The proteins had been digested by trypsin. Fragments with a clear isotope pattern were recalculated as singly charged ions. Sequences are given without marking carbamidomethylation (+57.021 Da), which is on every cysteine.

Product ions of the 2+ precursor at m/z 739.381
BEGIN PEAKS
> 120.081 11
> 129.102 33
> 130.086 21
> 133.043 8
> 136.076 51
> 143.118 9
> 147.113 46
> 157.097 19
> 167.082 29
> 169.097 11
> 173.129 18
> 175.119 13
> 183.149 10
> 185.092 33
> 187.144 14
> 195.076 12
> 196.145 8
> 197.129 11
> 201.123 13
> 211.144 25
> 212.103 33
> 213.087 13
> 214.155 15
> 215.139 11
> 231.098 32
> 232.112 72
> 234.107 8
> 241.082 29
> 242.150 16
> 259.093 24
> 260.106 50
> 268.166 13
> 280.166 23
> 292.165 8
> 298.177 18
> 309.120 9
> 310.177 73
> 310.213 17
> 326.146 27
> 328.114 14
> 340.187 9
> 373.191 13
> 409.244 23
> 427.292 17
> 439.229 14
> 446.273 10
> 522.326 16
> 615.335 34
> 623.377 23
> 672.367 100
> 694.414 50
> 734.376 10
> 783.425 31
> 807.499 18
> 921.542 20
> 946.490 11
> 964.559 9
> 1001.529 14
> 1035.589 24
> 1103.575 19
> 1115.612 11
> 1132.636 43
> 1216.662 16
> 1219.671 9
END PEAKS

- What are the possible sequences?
  EESPNNLATLVYK, probability 99%

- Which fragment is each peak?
  y2 310.18; immonium Y 136.08; y6 694.41; y1 147.11; y10 1132.64; y1-H2O 129.10; a2 231.10; b2-H2O 241.08; internal PNN 326.15; b2 259.09; y9 1035.59; y5 623.38; y3 409.24; y1-NH3 130.09; y8 921.54; y7 807.50; y4 522.33; b3-H2O 328.11; internal PNNL 439.23; y10-NH3 1115.61; y11 1219.67; y2-H2O 292.17

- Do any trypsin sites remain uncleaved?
  No.